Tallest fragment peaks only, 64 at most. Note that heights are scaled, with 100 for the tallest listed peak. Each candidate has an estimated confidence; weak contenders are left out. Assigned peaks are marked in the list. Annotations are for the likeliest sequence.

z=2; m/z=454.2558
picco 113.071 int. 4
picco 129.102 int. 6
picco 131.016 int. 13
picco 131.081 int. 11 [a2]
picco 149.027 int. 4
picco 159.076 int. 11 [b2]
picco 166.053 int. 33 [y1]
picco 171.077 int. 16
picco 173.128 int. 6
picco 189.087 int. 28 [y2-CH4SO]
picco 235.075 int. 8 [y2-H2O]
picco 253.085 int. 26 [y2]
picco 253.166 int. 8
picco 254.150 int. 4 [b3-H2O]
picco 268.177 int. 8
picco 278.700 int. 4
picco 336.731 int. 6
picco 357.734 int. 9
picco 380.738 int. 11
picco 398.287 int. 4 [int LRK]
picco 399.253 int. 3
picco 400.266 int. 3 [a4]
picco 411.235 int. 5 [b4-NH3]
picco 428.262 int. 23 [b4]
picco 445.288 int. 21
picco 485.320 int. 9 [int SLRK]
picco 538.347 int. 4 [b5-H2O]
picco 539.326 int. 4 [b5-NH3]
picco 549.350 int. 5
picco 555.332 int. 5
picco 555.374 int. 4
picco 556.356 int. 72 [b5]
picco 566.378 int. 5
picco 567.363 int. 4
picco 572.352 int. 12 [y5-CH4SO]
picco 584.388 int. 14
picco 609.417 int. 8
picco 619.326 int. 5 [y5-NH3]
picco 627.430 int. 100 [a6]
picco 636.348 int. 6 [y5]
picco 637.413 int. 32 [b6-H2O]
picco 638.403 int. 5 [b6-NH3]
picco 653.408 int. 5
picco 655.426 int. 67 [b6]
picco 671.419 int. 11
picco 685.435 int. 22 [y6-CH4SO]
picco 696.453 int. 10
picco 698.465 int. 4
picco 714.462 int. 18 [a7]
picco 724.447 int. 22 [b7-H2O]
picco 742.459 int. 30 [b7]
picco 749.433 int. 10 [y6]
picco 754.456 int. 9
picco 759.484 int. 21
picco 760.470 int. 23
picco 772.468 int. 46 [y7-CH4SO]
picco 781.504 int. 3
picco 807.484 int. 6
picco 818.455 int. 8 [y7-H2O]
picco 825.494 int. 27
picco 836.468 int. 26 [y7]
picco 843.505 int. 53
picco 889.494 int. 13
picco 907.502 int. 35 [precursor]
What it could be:
1) ASLRKVSM[Oxidation] (prob. 0.99)
Modified residues: oxidation on M8
Mass error: +1.5 ppm
Intensity explained: 66%
Stretches of unproven order: none

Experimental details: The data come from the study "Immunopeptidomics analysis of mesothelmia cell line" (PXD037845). The sample was prepared from Homo sapiens. Protease digestion: not performed. The mass spectrometer was Orbitrap Fusion.